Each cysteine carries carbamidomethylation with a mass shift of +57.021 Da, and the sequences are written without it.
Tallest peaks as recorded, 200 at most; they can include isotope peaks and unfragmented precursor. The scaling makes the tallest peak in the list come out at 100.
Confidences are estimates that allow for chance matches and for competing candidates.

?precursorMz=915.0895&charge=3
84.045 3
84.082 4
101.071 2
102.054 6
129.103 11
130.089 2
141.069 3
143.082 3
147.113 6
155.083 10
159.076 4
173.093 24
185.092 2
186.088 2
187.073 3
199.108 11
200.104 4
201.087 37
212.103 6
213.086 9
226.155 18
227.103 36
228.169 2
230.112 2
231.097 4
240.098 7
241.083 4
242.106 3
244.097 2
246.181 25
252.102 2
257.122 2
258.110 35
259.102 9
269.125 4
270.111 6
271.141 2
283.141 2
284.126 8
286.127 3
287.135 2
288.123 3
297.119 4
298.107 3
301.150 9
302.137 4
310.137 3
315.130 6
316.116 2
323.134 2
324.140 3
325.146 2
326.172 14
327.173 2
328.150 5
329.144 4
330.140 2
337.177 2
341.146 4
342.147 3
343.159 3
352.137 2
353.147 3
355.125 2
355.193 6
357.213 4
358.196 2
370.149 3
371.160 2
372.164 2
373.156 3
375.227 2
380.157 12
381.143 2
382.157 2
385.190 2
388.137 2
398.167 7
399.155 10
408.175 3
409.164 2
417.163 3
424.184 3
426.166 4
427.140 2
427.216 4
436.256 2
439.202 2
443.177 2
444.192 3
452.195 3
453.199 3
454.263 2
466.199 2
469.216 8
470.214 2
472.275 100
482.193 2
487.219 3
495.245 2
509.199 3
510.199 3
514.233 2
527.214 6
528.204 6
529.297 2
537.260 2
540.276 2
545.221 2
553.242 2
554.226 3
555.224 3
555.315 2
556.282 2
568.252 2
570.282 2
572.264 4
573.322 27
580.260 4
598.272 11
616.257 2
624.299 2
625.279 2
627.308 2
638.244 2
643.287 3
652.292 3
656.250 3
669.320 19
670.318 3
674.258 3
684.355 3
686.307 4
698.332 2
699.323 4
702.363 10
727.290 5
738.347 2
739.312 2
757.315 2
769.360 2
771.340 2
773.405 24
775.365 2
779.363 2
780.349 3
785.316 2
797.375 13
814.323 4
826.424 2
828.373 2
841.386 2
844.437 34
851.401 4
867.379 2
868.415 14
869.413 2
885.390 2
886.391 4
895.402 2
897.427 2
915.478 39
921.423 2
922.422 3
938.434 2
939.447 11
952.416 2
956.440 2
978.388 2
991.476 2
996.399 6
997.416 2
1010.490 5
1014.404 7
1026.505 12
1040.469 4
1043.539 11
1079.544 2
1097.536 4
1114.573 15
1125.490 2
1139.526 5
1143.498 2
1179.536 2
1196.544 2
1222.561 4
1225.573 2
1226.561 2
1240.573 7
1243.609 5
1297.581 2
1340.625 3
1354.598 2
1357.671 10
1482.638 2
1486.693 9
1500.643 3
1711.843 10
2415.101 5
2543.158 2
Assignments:
| m/z | ion |
|---|---|
| 147.113 | y1 |
| 246.181 | y2 |
| 375.227 | y3 |
| 472.275 | y4 |
| 573.322 | y5 |
| 702.363 | y6 |
| 773.405 | y7 |
| 844.437 | y8 |
| 1043.539 | y10 |
| 1114.573 | y11 |
| 1243.609 | y12 |
| 1357.671 | y13 |
| 1486.693 | y14 |
| 1711.843 | y16 |
| 1179.536 | y22²⁺ |
| 2415.101 | y23 |
| 2543.158 | y25 |
| 201.087 | b2 |
| 258.110 | b3 |
| 329.144 | b4 |
| 487.219 | b6 |
| 616.257 | b7 |
| 1500.643 | b15 |
| 129.103 | y1-H2O |
| 228.169 | y2-H2O |
| 357.213 | y3-H2O |
| 358.196 | y3-NH3 |
| 454.263 | y4-H2O |
| 555.315 | y5-H2O |
| 684.355 | y6-H2O |
| 826.424 | y8-H2O |
| 1026.505 | y10-NH3 |
| 1097.536 | y11-NH3 |
| 1340.625 | y13-NH3 |
| 991.476 | y19-NH3²⁺ |
| 240.098 | b3-H2O |
| 727.290 | b8-H2O |
| 1014.404 | b11-H2O |
| 1482.638 | b15-H2O |
| 173.093 | a2 |
| 230.112 | a3 |
| 301.150 | a4 |
| 143.082 | int AA |
| 159.076 | int GT |
| 186.088 | int GAG |
| 199.108 | int TP |
| 200.104 | int AQ |
| 213.086 | int TE-H2O |
| 226.155 | int PK |
| 227.103 | int PE |
| 231.097 | int TE |
| 271.141 | int AQA |
| 287.135 | int GAGT |
| 297.119 | int NEA-H2O |
| 310.137 | int ETP-H2O |
| 315.130 | int NEA |
| 326.172 | int PEV |
| 328.150 | int ETP |
| 343.159 | int AAAE |
| 388.137 | int EEE |
| 417.163 | int GTEE |
| 427.216 | int TPEV |
| 669.320 | int PKENEA |
| 84.045 | immonium E-H2O |
| 101.071 | immonium Q |
| 102.054 | immonium E |
| 327.173 | int PEV isotope |
| 670.318 | int PKENEA isotope |
ID: AEGAGTEEEGTPKENEAQAAAETPEVK, 0.99
Modified residues: none; Theoretical neutral mass: 2742.2468 Da; Mass error: -0.0 ppm; Share of listed intensity explained: 58%; Organism: Bos taurus; Observed mass: 2742.247 Da; Order taken from the database: A1-E2, E8-T11, P12-K13, Q18-A19

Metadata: Taxonomy: Bos taurus. The digest was prepared with trypsin. The measurements were made on TripleTOF 5600.